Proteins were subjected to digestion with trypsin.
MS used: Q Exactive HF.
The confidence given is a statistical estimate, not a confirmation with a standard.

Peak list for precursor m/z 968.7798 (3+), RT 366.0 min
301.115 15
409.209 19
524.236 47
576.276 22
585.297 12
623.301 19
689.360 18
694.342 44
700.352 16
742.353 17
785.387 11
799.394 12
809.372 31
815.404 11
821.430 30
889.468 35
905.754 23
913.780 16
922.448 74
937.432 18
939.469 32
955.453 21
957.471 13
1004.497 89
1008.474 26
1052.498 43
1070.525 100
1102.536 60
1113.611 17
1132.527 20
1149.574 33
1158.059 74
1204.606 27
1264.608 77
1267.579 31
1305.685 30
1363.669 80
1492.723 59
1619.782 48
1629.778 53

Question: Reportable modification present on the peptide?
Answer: No modifications to list.

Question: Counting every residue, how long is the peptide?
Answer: 27 residues long.

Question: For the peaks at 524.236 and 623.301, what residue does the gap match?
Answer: The gap is 99.065, which matches valine (V), residue mass 99.068.

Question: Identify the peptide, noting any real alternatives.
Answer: GQDASMLDASAVEHEVDQVLDAVDFDK
Confidence: near certain

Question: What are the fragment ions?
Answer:
b3	301.115
y3	409.209
y4	524.236
y5	623.301
y6	694.342
y7	809.372
y14++	815.404
y8	922.448
y9-NH3	1004.497
y18++	1008.474
b22-H2O++	1132.527
y10	1149.574
y21++	1158.059
y11	1264.608
y12	1363.669
y13	1492.723
y14	1629.778